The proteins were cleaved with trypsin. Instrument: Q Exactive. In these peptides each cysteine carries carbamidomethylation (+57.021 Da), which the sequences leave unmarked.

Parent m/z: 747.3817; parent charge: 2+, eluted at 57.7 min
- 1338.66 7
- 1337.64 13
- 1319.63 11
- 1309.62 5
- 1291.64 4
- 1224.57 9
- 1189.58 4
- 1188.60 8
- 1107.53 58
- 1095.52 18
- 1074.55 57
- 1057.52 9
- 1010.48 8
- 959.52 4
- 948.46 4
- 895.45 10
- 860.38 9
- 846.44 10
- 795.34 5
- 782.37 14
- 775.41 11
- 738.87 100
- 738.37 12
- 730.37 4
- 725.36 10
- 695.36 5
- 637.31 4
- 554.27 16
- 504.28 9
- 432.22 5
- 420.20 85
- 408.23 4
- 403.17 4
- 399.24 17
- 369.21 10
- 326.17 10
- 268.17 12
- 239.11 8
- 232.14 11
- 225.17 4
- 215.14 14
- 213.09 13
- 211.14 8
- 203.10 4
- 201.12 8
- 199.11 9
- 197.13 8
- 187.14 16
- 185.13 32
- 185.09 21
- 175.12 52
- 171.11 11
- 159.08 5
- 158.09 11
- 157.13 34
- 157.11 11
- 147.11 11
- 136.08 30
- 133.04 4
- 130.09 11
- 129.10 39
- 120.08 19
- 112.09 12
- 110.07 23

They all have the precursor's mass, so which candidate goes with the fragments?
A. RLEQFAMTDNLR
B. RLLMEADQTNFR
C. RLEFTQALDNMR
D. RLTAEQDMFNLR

C; RLEFTQALDNMR.

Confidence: very high
Peak annotations: {"175.12": "y1", "420.20": "y3", "948.46": "y8", "1095.52": "y9", "1224.57": "y10", "1337.64": "y11", "399.24": "b3", "775.41": "b6", "846.44": "b7", "959.52": "b8", "1074.55": "b9", "1188.60": "b10", "1319.63": "b11", "157.11": "y1-H2O", "158.09": "y1-NH3", "403.17": "y3-NH3", "1057.52": "b9-NH3", "1291.64": "a11", "738.37": "precursor-H2O++", "738.87": "precursor-NH3++", "157.13": "int(AL-CO)", "185.13": "int(AL)", "112.09": "immonium R-NH3", "120.08": "immonium F"}